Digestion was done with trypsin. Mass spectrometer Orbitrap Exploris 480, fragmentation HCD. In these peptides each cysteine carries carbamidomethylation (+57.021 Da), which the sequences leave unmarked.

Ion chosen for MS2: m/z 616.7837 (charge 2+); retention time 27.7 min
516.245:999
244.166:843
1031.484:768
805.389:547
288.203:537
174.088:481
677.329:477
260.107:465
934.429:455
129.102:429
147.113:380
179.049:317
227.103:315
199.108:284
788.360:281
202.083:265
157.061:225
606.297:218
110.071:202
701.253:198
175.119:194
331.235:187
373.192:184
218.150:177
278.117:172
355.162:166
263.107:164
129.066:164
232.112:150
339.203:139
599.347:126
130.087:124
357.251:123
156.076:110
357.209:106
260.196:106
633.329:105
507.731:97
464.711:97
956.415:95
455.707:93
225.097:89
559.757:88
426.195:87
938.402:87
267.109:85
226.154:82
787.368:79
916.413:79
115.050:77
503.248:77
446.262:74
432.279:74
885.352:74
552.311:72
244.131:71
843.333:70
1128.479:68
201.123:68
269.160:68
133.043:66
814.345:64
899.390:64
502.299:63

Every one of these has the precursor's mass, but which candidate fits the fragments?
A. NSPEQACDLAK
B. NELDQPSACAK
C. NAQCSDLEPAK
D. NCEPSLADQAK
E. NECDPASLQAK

A
Per candidate, the matched b and y ions number 12 for A, 3 for B, 3 for C, 3 for D and 3 for E.

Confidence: 0.99
Fragment ions: 516.245: y9++ | 1031.484: y9 | 805.389: y7 | 174.088: a2 | 677.329: y6 | 934.429: y8 | 129.102: y1-H2O | 147.113: y1 | 227.103: int PE | 199.108: int PE-CO | 788.360: y7-NH3 | 202.083: b2 | 606.297: y5 | 701.253: int PEQACD | 331.235: y3 | 218.150: y2 | 355.162: int PEQ | 130.087: y1-NH3 | 507.731: y9-NH3++ | 559.757: y10++ | 916.413: y8-H2O | 446.262: y4 | 201.123: y2-NH3 | 133.043: C(cam) immonium